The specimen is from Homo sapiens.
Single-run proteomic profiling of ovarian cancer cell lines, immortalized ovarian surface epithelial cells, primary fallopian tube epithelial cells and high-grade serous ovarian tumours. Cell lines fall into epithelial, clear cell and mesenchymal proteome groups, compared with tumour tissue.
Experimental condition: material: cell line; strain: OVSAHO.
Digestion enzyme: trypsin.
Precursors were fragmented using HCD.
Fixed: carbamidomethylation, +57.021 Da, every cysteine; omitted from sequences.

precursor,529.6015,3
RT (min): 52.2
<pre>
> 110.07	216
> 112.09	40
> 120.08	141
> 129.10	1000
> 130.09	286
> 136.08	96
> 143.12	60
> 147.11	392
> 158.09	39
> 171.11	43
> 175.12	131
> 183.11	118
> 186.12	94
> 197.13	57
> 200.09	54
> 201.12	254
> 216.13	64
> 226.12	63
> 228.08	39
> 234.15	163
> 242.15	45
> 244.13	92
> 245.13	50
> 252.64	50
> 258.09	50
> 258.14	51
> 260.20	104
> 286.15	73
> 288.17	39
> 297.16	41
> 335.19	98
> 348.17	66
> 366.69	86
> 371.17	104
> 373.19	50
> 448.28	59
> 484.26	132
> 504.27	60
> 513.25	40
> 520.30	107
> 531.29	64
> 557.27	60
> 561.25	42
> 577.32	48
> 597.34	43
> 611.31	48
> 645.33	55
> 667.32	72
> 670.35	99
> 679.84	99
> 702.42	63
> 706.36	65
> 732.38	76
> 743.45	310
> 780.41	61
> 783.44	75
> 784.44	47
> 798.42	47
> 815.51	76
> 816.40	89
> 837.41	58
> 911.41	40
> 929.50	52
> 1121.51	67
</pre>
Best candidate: EVHRVEMEELTSK 99%
PTMs: none | Elemental formula: C66H111N19O24S | Theoretical neutral mass: 1585.7770 Da | Error: +3.6 ppm | Protein's organism: Homo sapiens | Order taken from the database: E1-V2, R4-E6
Peak assignments: imm H 110.07, imm R-NH3 112.09, y1-H2O 129.10, y1-NH3 130.09, y1 147.11, a2 201.12, y2-H2O 216.13, y2 234.15, b4-H2O^2 252.64, y3 335.19, b3-H2O 348.17, b6-H2O^2 366.69, y4 448.28, b4-H2O 504.27, b9-H2O^2 561.25, y5 577.32, y10^2 611.31, y11^2 679.84, y6 706.36, b6-H2O 732.38, y7 837.41, b9-H2O 1121.51